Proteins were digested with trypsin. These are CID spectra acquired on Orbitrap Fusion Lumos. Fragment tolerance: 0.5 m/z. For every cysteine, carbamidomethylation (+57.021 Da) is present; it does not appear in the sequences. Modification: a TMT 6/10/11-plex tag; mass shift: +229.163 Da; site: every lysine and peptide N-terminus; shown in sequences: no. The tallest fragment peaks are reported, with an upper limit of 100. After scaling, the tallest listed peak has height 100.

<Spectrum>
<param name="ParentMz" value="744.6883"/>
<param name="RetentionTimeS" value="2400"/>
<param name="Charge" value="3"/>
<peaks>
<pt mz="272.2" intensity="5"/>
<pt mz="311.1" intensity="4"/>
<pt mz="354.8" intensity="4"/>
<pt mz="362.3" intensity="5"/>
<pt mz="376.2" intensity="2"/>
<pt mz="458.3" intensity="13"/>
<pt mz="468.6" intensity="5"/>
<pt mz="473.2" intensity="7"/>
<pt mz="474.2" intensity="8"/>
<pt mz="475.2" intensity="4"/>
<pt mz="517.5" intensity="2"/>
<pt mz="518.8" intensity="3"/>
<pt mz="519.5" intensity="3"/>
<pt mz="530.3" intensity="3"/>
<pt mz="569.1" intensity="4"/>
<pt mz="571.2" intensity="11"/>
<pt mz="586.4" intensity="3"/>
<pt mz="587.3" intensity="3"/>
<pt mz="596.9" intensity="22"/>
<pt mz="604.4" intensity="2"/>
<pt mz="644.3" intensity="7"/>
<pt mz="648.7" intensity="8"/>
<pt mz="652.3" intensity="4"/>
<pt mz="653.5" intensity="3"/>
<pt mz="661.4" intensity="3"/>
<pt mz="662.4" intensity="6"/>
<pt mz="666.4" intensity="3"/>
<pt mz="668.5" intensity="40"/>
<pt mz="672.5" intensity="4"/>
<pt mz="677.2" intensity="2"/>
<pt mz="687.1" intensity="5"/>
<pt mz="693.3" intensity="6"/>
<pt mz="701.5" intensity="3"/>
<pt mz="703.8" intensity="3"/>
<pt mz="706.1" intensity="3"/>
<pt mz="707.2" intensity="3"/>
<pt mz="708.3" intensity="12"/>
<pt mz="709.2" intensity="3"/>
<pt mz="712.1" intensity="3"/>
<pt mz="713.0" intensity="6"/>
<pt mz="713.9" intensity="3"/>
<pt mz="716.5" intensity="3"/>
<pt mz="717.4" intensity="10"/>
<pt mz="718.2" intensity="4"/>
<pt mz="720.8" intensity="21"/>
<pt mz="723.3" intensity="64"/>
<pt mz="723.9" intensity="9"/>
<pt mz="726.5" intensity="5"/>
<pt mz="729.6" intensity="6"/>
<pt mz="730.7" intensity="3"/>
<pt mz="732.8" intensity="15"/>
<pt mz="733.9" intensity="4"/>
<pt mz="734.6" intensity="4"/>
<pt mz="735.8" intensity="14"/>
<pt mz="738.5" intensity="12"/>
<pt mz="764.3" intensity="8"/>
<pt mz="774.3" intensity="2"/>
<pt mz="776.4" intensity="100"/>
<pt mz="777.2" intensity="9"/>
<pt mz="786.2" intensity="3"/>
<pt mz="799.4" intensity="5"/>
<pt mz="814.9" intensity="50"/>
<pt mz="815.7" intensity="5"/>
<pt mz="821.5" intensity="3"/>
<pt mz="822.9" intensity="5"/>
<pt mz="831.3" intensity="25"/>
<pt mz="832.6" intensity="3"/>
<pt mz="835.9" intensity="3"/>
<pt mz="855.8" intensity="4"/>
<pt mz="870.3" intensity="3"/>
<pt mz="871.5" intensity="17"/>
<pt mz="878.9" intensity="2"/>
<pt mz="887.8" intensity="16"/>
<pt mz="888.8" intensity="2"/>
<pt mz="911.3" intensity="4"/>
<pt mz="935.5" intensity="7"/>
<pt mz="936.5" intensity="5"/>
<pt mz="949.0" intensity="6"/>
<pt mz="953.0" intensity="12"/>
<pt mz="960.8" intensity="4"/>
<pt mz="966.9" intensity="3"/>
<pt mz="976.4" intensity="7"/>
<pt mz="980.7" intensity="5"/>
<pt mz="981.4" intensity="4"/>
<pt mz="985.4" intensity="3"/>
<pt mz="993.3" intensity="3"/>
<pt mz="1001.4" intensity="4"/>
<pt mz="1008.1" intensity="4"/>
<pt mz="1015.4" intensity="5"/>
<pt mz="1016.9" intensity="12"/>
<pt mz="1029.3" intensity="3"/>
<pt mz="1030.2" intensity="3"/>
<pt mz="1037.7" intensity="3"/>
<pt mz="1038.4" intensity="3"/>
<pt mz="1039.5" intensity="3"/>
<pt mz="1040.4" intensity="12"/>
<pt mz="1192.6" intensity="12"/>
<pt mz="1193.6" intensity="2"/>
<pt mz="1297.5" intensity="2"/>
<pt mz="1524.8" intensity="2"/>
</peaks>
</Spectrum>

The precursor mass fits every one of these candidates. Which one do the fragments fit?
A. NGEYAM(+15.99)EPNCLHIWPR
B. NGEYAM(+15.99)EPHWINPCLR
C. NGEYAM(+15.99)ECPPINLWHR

It's A: NGEYAM(+15.99)EPNCLHIWPR. Matched b and y ions: 21 for A, 11 for B and 13 for C.

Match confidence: almost certain, 99%
Matched peaks:
y2: 272.2
y3: 458.3
b3: 530.3
y4: 571.2
y9²⁺: 596.9
y10²⁺: 661.4
b4: 693.3
y5: 708.3
y5 iso1: 709.2
b5: 764.3
y6: 821.5
b12²⁺: 831.3
b13²⁺: 887.8
b6: 911.3
b7: 1040.4
y9: 1192.6
y9 iso1: 1193.6